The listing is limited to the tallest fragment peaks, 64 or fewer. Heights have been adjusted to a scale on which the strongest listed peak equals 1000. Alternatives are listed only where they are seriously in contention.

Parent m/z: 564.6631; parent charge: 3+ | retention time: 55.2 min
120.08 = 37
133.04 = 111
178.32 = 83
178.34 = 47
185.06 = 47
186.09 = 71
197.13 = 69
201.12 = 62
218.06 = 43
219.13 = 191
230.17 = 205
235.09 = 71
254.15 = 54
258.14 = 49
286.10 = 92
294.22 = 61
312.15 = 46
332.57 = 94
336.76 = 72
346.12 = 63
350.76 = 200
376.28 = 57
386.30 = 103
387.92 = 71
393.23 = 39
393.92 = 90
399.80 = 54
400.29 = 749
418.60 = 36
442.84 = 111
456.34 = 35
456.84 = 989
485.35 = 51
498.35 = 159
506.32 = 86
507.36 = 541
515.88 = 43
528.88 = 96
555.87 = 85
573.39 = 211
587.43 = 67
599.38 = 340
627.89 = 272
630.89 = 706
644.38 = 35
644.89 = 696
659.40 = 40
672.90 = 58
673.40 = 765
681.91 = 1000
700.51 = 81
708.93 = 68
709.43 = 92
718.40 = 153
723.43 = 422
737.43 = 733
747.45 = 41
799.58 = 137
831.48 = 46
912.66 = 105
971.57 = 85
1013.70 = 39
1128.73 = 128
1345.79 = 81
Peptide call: [TMT6plex]-K[TMT6plex]IVITDC[Carbamidomethyl]GQLS (secure, 99%)
PTMs: a TMT 6/10/11-plex tag on the N-terminus, a TMT 6/10/11-plex tag on K1 and carbamidomethylation on C7
Matched intensity: 55%
Cleavages seen: 9 of 10
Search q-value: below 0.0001
From protein: Peptidyl-prolyl cis-trans isomerase F, mitochondrial (PPIF, P30405)
Position in protein: 197-207
Species: Homo sapiens
Observed mass: 1690.967 Da
Stretches of unproven order: L10-S11
Labelled peaks: 133.04 Imm-C(cam); 186.09 int GQ; 201.12 y2-H2O; 218.06 int C[Carbamidomethyl]G; 219.13 y2; 230.17 whole tag; 294.22 b1²⁺; 346.12 int C[Carbamidomethyl]GQ; 350.76 b2²⁺; 400.29 b3²⁺; 456.84 b4²⁺; 498.35 b5-H2O²⁺; 507.36 b5²⁺; 555.87 b6-H2O²⁺; 587.43 b1; 644.89 b7²⁺; 673.40 b8²⁺; 700.51 b2; 737.43 b9²⁺; 799.58 b3; 912.66 b4; 1013.70 b5; 1128.73 b6; 1345.79 b8

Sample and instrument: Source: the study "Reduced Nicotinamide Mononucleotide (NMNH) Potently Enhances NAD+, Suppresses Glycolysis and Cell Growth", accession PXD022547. The specimen is from Homo sapiens. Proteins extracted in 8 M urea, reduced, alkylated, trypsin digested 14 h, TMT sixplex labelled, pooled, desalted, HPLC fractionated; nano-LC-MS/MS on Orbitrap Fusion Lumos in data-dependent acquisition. Recorded for this sample: material: cultured cells. The protein sample was treated with trypsin for digestion. The peptide ions were fragmented by HCD; the mass spectrometer was Orbitrap Fusion Lumos.